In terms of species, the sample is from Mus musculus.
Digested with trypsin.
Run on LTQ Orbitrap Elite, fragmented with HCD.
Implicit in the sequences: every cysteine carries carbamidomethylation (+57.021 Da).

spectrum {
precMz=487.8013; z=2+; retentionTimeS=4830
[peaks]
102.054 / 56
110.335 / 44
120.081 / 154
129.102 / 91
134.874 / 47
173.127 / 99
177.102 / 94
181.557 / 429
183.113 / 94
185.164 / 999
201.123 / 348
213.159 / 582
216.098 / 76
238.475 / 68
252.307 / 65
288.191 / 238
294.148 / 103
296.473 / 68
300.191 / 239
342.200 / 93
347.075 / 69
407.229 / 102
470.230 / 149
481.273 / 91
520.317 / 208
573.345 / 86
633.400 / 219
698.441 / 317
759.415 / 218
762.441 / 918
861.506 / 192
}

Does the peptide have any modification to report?
Yes, the following: oxidation on M7.

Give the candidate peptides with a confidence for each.
IVEILLM[Oxidation]K (secure)

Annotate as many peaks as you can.
ion	m/z
imm. E	102.054
y1-H2O	129.102
a2	185.164
b2	213.159
y2	294.148
b3	342.200
y3	407.229
y4	520.317
y5	633.400
y6-CH4SO	698.441
y6	762.441
y7	861.506

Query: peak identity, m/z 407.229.
The peak at m/z 407.229 is y3: the last 3 residues (LMK), charge 1+.